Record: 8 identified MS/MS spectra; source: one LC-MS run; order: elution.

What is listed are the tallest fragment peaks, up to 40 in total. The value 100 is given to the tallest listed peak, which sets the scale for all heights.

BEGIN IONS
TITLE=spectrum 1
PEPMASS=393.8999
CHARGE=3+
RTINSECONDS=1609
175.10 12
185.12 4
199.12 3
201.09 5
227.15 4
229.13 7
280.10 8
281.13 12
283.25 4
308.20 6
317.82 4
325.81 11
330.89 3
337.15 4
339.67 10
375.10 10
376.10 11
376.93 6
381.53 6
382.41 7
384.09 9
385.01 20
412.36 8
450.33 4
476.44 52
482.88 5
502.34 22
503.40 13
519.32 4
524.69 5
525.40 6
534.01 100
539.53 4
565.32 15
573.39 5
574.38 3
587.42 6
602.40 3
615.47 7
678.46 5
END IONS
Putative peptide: IDKAHLLVDR, 99%
Calculated mass: 1178.6772 Da
Precursor error: +0.6 ppm
Bond coverage: 6 of 9
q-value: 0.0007
Observed mass: 1178.678 Da
Marked peaks: 175.10 y1, 201.09 a2, 229.13 b2, 283.25 b5^2+, 308.20 y5^2+, 339.67 b6^2+, 412.36 y7^2+, 476.44 y8^2+, 502.34 y4, 534.01 y9^2+, 565.32 b5, 615.47 y5, 678.46 b6

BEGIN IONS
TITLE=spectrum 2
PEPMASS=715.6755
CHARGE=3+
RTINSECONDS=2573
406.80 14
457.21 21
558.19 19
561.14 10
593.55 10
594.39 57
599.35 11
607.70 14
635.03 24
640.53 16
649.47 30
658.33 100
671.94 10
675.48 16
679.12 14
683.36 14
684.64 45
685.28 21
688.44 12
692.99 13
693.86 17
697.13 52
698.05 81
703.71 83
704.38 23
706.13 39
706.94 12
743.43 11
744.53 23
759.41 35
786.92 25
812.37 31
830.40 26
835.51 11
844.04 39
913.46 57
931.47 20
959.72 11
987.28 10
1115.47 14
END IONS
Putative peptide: [Gln->pyro-Glu]-QLSENSESEKVTATPEDVAK, 90%
Calculated mass: 2144.0121 Da
Precursor error: -3.5 ppm
Bond coverage: 7 of 19
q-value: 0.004
Observed mass: 2144.005 Da
Marked peaks: 558.19 b10^2+, 561.14 y5, 607.70 b11^2+, 649.47 b12-H2O^2+, 658.33 y6, 693.86 b13^2+, 743.43 y14-H2O^2+ or a7, 744.53 b14^2+, 759.41 y7, 830.40 y8, 931.47 y9, 987.28 b9, 1115.47 b10

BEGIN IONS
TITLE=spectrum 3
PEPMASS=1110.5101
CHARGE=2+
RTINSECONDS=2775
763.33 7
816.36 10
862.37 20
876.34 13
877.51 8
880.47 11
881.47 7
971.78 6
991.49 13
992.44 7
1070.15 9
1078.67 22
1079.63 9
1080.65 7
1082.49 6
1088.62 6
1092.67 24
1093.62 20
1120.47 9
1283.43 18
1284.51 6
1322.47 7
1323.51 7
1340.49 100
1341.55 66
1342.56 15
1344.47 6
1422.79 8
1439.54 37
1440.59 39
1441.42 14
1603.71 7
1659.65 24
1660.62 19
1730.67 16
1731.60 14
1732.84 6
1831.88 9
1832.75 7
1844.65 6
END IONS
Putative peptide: M[Oxidation]IGATAGYVGYEDNGNTLTEK, 90%
Calculated mass: 2219.0052 Da
Precursor error: +0.2 ppm
Bond coverage: 8 of 20
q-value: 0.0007
Observed mass: 2219.006 Da
Marked peaks: 763.33 b8-H2O, 862.37 b9-H2O, 876.34 y8, 877.51 y8 isotope, 880.47 b9, 881.47 b9 isotope, 991.49 y9, 992.44 y9 isotope, 1082.49 b11-H2O, 1120.47 y10, 1283.43 y11, 1284.51 y11 isotope, 1322.47 y12-H2O, 1323.51 y12-NH3, 1340.49 y12, 1341.55 y12 isotope, 1344.47 b13, 1439.54 y13, 1440.59 b14-H2O, 1441.42 b14-H2O isotope, 1659.65 y15, 1660.62 y15 isotope, 1730.67 y16 or b17, 1831.88 y17, 1832.75 y17 isotope

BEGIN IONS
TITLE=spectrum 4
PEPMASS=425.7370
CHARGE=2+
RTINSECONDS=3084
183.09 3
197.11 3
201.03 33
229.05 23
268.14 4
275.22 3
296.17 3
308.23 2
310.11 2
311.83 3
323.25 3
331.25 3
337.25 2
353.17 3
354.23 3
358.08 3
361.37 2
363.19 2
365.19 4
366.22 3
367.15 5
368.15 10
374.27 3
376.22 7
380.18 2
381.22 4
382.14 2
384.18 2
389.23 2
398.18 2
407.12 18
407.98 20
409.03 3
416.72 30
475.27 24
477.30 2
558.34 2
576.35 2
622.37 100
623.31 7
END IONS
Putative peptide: DLFTVAGK, 99%
Calculated mass: 849.4596 Da
Precursor error: -0.2 ppm
Bond coverage: 5 of 7
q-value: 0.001
Observed mass: 849.459 Da
Marked peaks: 201.03 a2, 229.05 b2, 275.22 y3, 368.15 y7^2+, 374.27 y4, 376.22 b3, 416.72 precursor-H2O^2+, 475.27 y5, 477.30 b4, 558.34 b5-H2O, 576.35 b5, 622.37 y6, 623.31 y6 isotope

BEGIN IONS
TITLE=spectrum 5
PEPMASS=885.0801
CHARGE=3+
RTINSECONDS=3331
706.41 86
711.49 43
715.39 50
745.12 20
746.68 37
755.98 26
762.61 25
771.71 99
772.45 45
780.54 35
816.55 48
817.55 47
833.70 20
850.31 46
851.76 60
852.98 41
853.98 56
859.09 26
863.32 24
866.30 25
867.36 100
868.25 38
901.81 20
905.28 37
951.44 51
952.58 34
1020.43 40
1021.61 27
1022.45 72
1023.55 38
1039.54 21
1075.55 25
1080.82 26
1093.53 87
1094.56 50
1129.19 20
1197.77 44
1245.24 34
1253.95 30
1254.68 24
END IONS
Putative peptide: EAAGFTGEAADPQTTIAATDM[Oxidation]AQELK, 90%
Calculated mass: 2652.2225 Da
Precursor error: -1.5 ppm
Bond coverage: 7 of 25
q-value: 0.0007
Observed mass: 2652.218 Da
Marked peaks: 715.39 b15-H2O^2+, 816.55 b17^2+, 850.31 y7, 851.76 b18^2+, 905.28 b10, 951.44 y8, 952.58 y8 isotope, 1020.43 b11, 1021.61 b11 isotope, 1022.45 y9, 1023.55 y9 isotope, 1075.55 y10-H2O, 1093.53 y10, 1094.56 y10 isotope, 1197.77 b24^2+

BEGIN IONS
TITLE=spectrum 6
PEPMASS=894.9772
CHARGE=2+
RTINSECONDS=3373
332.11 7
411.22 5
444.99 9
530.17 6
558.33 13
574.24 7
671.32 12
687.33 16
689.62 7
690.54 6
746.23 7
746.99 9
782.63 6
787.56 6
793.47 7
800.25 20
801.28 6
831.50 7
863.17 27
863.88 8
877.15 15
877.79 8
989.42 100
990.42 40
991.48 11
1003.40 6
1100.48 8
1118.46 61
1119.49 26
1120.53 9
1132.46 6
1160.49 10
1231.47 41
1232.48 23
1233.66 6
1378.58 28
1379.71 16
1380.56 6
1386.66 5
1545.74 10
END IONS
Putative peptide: LIAIM[Oxidation]IEPVM[Oxidation]TETAPK, 90%
Calculated mass: 1787.9413 Da
Precursor error: -0.8 ppm
Bond coverage: 7 of 15
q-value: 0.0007
Observed mass: 1787.940 Da
Marked peaks: 411.22 b4, 530.17 a5, 558.33 b5, 671.32 b6, 689.62 y12^2+, 746.23 y13^2+, 793.47 y7, 800.25 b7, 801.28 b7 isotope, 989.42 y9, 990.42 y9 isotope, 1100.48 y10-H2O, 1118.46 y10, 1119.49 y10 isotope, 1231.47 y11, 1232.48 y11 isotope, 1378.58 y12, 1379.71 y12 isotope, 1545.74 b14

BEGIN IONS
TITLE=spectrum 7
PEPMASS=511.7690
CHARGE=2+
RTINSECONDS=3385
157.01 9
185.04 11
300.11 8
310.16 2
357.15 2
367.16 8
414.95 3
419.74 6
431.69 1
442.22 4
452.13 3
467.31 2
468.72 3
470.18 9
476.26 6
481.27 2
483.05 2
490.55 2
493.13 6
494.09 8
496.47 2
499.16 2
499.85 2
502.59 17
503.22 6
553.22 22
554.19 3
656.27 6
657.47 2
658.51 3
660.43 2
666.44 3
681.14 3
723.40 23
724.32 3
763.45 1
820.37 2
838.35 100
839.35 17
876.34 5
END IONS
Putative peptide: ALDGIWGYK, 99%
Calculated mass: 1021.5233 Da
Precursor error: +0.2 ppm
Bond coverage: 8 of 8
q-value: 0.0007
Observed mass: 1021.523 Da
Marked peaks: 157.01 a2, 185.04 b2, 300.11 b3, 310.16 y2, 357.15 b4, 367.16 y3, 419.74 y7^2+, 442.22 a5, 452.13 b5-H2O, 470.18 b5, 476.26 y8^2+, 502.59 precursor-H2O^2+, 553.22 y4, 554.19 y4 isotope, 656.27 b6, 657.47 b6 isotope, 666.44 y5, 723.40 y6, 724.32 y6 isotope, 820.37 y7-H2O, 838.35 y7, 839.35 y7 isotope, 876.34 b8

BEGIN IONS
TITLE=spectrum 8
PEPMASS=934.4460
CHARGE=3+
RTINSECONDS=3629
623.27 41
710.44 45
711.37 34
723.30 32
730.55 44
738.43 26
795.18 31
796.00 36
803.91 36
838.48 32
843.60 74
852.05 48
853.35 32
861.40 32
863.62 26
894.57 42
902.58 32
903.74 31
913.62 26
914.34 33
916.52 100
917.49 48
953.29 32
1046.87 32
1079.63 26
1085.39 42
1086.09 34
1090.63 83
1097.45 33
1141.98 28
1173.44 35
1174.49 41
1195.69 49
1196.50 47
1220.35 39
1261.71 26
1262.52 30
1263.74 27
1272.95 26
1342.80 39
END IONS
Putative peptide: IGPVELQSSGQVFTGQGYDQSPYSEK, 90%
Calculated mass: 2800.3192 Da
Precursor error: -1.1 ppm
Bond coverage: 11 of 25
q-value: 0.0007
Observed mass: 2800.316 Da
Marked peaks: 623.27 y5, 710.44 y6, 730.55 y13^2+, 803.91 y14^2+, 838.48 y7, 843.60 b17^2+, 853.35 y15^2+, 953.29 y8, 1046.87 b20^2+, 1079.63 b11-NH3, 1097.45 y20^2+, 1173.44 y10, 1195.69 b12, 1220.35 b23^2+, 1342.80 b13

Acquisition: Proteins were subjected to digestion with trypsin. Instrument: LTQ Orbitrap Velos, CID. Fragment tolerance: 0.5 m/z.